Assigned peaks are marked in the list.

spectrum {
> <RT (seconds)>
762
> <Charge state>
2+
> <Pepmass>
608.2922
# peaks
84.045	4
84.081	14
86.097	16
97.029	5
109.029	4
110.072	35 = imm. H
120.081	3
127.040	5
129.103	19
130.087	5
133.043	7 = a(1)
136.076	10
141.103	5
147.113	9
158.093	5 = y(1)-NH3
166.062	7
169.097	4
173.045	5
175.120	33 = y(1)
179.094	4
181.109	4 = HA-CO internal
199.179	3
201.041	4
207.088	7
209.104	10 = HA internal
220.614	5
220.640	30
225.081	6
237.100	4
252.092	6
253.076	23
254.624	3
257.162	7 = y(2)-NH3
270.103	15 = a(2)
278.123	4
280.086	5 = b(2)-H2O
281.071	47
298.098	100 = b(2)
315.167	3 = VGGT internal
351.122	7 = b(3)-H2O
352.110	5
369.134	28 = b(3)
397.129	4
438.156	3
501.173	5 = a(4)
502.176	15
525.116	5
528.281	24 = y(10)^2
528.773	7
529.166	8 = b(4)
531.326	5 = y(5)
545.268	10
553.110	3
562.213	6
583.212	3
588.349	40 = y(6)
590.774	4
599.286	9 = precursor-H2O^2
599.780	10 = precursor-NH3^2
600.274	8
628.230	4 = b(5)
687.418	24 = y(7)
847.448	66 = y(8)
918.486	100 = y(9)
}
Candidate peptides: {"C(cam)HAC(cam)VGGTVVR": 0.99}
Monoisotopic mass: 1214.5648 Da; Explained intensity: 62%; Backbone bonds with an ion: 7 of 10; Source protein: RNA helicase (PF3D7_1468700, Q8IKF0); Species: Plasmodium falciparum; Neutral mass: 1214.570 Da; Order not shown by the fragments: G7-V10

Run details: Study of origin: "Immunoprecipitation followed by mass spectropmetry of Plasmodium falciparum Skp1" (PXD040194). Sample species: Plasmodium falciparum 3D7. The peptides result from digestion with trypsin. The instrument was Q Exactive HF, and the fragmentation method was HCD.